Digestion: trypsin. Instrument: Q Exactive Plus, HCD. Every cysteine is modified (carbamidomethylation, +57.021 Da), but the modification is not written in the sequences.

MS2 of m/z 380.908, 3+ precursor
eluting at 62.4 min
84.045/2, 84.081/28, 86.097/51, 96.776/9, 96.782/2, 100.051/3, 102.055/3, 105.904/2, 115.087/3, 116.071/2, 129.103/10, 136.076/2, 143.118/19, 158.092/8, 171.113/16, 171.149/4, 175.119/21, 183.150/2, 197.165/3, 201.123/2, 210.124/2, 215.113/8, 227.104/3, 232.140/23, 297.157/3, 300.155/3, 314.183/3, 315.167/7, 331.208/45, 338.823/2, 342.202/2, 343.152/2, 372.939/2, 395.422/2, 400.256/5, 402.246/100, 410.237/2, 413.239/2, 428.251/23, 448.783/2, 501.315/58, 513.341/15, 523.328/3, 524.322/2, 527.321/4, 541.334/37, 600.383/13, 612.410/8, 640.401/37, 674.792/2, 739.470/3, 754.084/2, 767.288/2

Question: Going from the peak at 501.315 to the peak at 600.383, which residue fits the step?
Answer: The interval measures 99.068 and matches valine (V), residue mass 99.068.

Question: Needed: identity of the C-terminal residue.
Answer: R = arginine.

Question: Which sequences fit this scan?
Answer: KADILVVAVGR (0.99)

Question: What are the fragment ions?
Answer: 175.119 (y1), 232.140 (y2), 331.208 (y3), 402.246 (y4), 501.315 (y5), 600.383 (y6), 315.167 (b3), 428.251 (b4), 541.334 (b5), 640.401 (b6), 739.470 (b7), 158.092 (y1-NH3), 215.113 (y2-NH3), 314.183 (y3-NH3), 297.157 (b3-H2O), 410.237 (b4-H2O), 523.328 (b5-H2O), 400.256 (a4), 513.341 (a5), 612.410 (a6), 143.118 (int VA-CO), 171.113 (int VA), 300.155 (int ADI), 342.202 (int DIL), 413.239 (int ADIL), 84.081 (immonium K-NH3), 86.097 (immonium L/I)